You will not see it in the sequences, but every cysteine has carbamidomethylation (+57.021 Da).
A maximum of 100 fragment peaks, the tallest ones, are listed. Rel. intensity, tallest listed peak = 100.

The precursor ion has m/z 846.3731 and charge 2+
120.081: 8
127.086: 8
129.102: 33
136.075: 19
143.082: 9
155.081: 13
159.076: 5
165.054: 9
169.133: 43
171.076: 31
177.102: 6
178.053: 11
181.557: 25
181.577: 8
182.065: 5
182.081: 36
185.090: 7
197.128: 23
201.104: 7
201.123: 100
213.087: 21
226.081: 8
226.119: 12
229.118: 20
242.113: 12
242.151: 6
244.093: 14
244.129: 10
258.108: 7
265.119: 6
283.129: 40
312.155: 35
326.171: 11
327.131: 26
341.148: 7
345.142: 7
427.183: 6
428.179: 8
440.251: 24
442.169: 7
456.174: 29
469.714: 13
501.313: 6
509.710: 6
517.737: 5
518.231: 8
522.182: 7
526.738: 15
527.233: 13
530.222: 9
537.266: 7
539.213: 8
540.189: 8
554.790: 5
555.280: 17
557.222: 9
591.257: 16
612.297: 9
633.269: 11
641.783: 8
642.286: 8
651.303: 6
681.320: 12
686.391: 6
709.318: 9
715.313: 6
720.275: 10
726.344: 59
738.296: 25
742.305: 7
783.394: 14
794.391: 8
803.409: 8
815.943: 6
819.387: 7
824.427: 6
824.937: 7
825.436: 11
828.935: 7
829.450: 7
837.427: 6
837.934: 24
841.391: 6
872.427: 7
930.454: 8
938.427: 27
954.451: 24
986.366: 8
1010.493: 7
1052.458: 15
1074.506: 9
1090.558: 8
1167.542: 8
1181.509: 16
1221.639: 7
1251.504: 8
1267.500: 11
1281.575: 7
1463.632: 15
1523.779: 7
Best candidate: DLPVDKDGNPDNETY
Confidence: 0.99
PTMs: none | Precursor mass error: -0.3 ppm | Intensity explained: 36% | Observed mass: 1690.732 Da | Order not fixed by the main ion series: D1-L2, D5-D7, G8-N9, P10-E13
Marked peaks:
201.123 → a2
283.129 → y2
182.081 → y1
312.155 → int. PVD
456.174 → int. PDNE
327.131 → int. NPD
738.296 → y6
440.251 → int. PVDK
954.451 → b9
229.118 → b2
136.075 → imm. Y
555.280 → int. PVDKD
1463.632 → y13
783.394 → b7
1267.500 → y11
326.171 → b3
720.275 → y6-H2O
557.222 → int. PDNET
612.297 → int. PVDKDG
345.142 → int. NET
265.119 → y2-H2O

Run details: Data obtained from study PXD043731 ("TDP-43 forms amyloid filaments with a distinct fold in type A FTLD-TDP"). The sample was taken from Homo sapiens. Cleavage enzyme: chymotrypsin. For these measurements the instrument was Orbitrap Eclipse and fragmentation was done by HCD.